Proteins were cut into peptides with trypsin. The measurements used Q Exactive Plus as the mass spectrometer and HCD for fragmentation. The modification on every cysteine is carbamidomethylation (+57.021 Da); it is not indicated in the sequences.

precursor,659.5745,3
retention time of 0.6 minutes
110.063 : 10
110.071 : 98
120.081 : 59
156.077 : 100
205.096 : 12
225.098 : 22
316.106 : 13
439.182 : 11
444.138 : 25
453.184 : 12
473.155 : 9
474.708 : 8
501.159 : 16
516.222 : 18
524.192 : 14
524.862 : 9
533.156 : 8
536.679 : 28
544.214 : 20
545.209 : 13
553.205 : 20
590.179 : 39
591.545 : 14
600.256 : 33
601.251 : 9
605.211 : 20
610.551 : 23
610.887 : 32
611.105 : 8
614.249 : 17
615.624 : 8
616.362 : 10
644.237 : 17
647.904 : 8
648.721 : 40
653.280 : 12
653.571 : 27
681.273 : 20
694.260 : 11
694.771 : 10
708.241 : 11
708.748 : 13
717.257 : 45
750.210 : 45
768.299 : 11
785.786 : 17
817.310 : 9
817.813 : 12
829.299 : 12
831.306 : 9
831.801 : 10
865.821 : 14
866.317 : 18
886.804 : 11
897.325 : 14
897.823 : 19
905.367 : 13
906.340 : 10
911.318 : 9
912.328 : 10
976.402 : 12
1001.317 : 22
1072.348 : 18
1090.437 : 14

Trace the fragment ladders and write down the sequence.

The neutral mass of the precursor (m/z 659.5745, 3+) is 1975.702 Da.

The y series is read from the C-terminus and starts from water plus a proton (19.018):
y1 156.077: +137.059 = H
y2 316.106: +160.029 = C(+57.02)
y4 533.156: +217.050 = a gap (could be C(+57.02) + G, in either order)
y5 590.179: +57.023 = G
y6 750.210: +160.031 = C(+57.02)
y(n) 1001.317: +251.107 = a gap (could be H + N, in either order)
y(n) 1072.348: +71.031 = A
Delta mass, final y ion to intact peptide (MH+): 904.36 = a gap, not read here

b ladder as read from the N-terminus, with a proton (1.007) as the base:
b2 205.096: +204.089 = a gap (could be F + G, in either order)
b(n) 544.214: +339.118 = a gap, not read here
b(n) 681.273: +137.059 = H
b(n) 768.299: +87.026 = S
b(n) 905.367: +137.068 = H
b(n) 976.402: +71.035 = A
b(n) 1090.437: +114.035 = a gap consistent with N, or G + G

Given the precursor mass, the b ion at 1090.437 and the y ion at 750.210 break bonds that are 137.07 apart: H

Partial sequence: [gap 204.089][gap 339.118]HSHA[gap 114.035]HCG[gap 217.050]CH.

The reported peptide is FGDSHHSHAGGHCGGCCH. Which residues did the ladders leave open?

- FG: calculated 204.090, observed 204.089
- DSH: calculated 339.118, observed 339.118
- GG: calculated 114.043, observed 114.035
- GC[Carbamidomethyl]: calculated 217.052, observed 217.050
Total: 1975.701 Da calculated, 1975.702 Da from the precursor.

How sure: 0.99
Peak labels:
156.077,y1 +H
316.106,y2 +C
533.156,y4 +GC
590.179,y5 +G
750.210,y6 +C
444.138,y7++ +H
1001.317,y9 +GG
501.159,y9++
1072.348,y10 +A
536.679,y10++
605.211,y11++ +H
648.721,y12++ +S
717.257,y13++ +H
785.786,y14++ +H
829.299,y15++ +S
553.205,y15+++
886.804,y16++ +D
591.545,y16+++
610.551,y17+++ +G
205.096,b2 +FG
544.214,b5 +DSH
681.273,b6 +H
768.299,b7 +S
905.367,b8 +H
453.184,b8++
976.402,b9 +A
1090.437,b11 +GG
614.249,b12++ +H
694.260,b13++ +C
831.306,b16++ +GGC
911.318,b17++ +C
708.241,y13-H2O++
516.222,a5
653.280,a6
653.571,precursor-H2O+++
225.098,int SH
110.071,imm H
120.081,imm F
610.887,y17+++ isotope
708.748,y13-H2O++ isotope
831.801,b16++ isotope